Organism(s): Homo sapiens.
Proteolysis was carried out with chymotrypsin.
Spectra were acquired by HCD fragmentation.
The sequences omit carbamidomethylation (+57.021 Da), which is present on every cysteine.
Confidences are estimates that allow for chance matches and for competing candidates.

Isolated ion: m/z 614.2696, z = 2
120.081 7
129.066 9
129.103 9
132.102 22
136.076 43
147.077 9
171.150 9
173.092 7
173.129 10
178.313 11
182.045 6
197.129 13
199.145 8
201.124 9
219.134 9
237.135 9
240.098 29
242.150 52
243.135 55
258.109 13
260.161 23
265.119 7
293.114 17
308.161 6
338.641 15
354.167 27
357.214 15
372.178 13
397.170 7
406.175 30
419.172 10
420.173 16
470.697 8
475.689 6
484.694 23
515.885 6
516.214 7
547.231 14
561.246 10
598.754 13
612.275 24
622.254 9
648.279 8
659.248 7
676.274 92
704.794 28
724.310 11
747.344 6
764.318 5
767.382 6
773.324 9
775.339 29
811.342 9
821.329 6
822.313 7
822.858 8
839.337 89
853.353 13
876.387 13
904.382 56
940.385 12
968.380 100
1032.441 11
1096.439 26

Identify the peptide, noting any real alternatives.
1) DM[+15.9949]RQEYEQL (0.99)

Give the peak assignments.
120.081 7 none
129.066 9 none
129.103 9 none
132.102 22 y1
136.076 43 Y immonium
147.077 9 none
171.150 9 none
173.092 7 none
173.129 10 none
178.313 11 none
182.045 6 none
197.129 13 none
199.145 8 none
201.124 9 none
219.134 9 none
237.135 9 none
240.098 29 int QE-H2O
242.150 52 y2-H2O
243.135 55 y2-NH3
258.109 13 int QE
260.161 23 y2
265.119 7 int EY-CO
293.114 17 int EY
308.161 6 none
338.641 15 b5^2
354.167 27 none
357.214 15 none
372.178 13 y3-NH3
397.170 7 none
406.175 30 none
419.172 10 b3
420.173 16 b6^2
470.697 8 none
475.689 6 b7-H2O^2
484.694 23 b7^2
515.885 6 none
516.214 7 none
547.231 14 b4
561.246 10 int M[+15.9949]RQE
598.754 13 none
612.275 24 b5-CH4SO
622.254 9 none
648.279 8 a5
659.248 7 b5-NH3
676.274 92 b5
704.794 28 none
724.310 11 none
747.344 6 none
764.318 5 none
767.382 6 none
773.324 9 none
775.339 29 b6-CH4SO
811.342 9 a6
821.329 6 b6-H2O
822.313 7 b6-NH3
822.858 8 none
839.337 89 b6
853.353 13 none
876.387 13 none
904.382 56 b7-CH4SO
940.385 12 a7
968.380 100 b7
1032.441 11 b8-CH4SO
1096.439 26 b8

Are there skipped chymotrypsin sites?
The count is 1, after Y6.